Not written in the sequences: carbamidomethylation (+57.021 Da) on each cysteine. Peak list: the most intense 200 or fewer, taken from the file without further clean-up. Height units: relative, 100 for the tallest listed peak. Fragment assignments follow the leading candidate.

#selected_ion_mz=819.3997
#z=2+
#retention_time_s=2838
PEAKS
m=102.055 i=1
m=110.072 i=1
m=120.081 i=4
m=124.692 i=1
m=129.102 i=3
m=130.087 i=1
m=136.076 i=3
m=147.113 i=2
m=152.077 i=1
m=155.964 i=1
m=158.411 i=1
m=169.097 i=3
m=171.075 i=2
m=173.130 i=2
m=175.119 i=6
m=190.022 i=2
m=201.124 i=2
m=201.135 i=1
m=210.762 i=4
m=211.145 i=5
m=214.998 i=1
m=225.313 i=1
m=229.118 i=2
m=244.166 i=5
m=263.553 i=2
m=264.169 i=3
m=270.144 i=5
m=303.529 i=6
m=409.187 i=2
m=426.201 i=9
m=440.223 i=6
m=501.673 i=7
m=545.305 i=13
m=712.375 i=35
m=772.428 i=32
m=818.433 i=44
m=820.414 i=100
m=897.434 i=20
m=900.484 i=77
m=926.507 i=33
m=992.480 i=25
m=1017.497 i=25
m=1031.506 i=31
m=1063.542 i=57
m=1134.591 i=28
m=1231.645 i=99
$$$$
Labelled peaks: 1231.645 is y12 | 900.484 is y9 | 1063.542 is y10 | 772.428 is y8 | 1134.591 is y11 | 175.119 is y1 | 120.081 is Imm-F | 136.076 is Imm-Y | 169.097 is internal-PA | 102.055 is Imm-E
Proposed peptides: {"FGSDPAYQAALEAAAR": "90%"}
Mass error: +0.2 ppm | Share of listed intensity explained: 44% | From protein: RNB domain-containing protein (CHLRE_03g208100v5, A0A2K3DYW2) | Taxon: Chlamydomonas reinhardtii | Measured neutral mass: 1636.785 Da | Residues the ladder does not order: F1-D4, A9-A15

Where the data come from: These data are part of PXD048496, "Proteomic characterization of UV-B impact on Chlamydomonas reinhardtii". Sample source (organism): Chlamydomonas reinhardtii. Recorded for this sample: material: cells, membrane-enriched pellet; treatment: control (UV-B blocked); time: 16 h; medium: High Salt Medium. Proteolysis: trypsin. Measured on Q Exactive HF.